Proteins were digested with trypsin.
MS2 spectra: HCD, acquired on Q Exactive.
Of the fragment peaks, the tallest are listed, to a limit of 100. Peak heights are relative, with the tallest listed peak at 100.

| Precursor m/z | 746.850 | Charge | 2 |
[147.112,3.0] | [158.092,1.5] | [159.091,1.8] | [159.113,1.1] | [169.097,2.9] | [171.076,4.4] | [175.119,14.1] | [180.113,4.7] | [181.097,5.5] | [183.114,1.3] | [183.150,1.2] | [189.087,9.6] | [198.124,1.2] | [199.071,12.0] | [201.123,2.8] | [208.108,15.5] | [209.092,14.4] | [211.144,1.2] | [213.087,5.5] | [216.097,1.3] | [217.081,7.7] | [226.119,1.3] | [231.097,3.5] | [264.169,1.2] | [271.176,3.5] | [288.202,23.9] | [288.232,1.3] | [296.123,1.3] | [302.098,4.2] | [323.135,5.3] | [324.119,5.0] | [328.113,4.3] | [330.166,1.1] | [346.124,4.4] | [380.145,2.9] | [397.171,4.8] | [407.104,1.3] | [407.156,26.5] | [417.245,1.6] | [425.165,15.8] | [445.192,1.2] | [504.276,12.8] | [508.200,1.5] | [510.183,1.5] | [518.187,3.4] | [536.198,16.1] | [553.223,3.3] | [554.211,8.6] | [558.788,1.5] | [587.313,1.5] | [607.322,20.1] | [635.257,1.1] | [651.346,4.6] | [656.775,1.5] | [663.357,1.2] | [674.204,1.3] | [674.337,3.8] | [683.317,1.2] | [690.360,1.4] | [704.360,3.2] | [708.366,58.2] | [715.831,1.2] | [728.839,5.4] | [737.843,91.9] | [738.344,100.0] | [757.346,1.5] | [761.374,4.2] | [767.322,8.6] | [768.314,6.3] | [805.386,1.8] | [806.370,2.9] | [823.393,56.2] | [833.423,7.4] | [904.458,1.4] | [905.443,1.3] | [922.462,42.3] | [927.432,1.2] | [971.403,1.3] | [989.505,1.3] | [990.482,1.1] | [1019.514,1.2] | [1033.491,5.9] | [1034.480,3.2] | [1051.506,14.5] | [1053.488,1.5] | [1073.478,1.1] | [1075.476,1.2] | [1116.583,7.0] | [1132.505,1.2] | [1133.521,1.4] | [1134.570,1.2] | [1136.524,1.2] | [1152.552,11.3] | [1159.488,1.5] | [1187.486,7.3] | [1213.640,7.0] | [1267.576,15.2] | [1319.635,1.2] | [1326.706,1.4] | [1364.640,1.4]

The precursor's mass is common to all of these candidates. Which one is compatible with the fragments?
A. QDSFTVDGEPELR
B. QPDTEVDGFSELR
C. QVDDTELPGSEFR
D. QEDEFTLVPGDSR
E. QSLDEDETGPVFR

The answer is QPDTEVDGFSELR, option B. Counting the matched b and y ions gives 4 for A, 13 for B, 2 for C, 2 for D and 3 for E.

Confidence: very high, 99%
Fragment matches:
y1-NH3: 158.092
y1: 175.119
int(DT-CO): 189.087
a2: 198.124
int(DT-H2O): 199.071
b2-H2O: 208.108
b2-NH3: 209.092
int(PD): 213.087
int(DT): 217.081
b2: 226.119
int(TE): 231.097
y2-NH3: 271.176
y2: 288.202
b3-H2O: 323.135
b3-NH3: 324.119
int(DTE-H2O): 328.113
int(TEV): 330.166
int(DTE): 346.124
int(DGFS): 407.156
y3: 417.245
b4-NH3: 425.165
int(DTEV): 445.192
y4: 504.276
b5-H2O: 553.223
b5-NH3: 554.211
y5: 651.346
y6-H2O: 690.360
y6: 708.366
p-H2O²⁺: 737.843
p-H2O²⁺ isotope: 738.344
b7-H2O: 767.322
y7-H2O: 805.386
y7-NH3: 806.370
y7: 823.393
y8-H2O: 904.458
y8-NH3: 905.443
y8: 922.462
b9-H2O: 971.403
y9-H2O: 1033.491
y9-NH3: 1034.480
y9: 1051.506
y10: 1152.552
b11-H2O: 1187.486
y11: 1267.576
y12: 1364.640